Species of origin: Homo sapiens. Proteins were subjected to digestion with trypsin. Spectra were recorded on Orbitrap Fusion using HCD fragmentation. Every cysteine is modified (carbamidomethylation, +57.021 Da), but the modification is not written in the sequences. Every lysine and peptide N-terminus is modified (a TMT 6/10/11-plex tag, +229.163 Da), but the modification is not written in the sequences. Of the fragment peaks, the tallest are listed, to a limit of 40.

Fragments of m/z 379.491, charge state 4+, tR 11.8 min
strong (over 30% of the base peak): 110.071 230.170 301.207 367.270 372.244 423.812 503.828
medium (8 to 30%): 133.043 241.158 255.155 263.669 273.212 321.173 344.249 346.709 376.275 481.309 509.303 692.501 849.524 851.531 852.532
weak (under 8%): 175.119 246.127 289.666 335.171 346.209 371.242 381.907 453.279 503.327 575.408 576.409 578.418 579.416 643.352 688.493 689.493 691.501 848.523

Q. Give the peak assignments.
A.
376.275	y1 +K
367.270	y2(2+) +K
503.828	y4(2+) +SW
381.907	y5(3+) +H
301.207	b1 +A
372.244	b2 +A
509.303	b3 +H
255.155	b3(2+)
289.666	b4-H2O(2+)
273.212	a1
344.249	a2
481.309	a3
110.071	Imm-H
230.170	intact tag

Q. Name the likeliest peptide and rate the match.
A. AAHSWKK
ID confidence: 0.99

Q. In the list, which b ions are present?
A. b1, b2 and b3.

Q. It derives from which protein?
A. Dynein light chain Tctex-type 5 (DYNLT5, Q8N7M0), residues 11 to 17.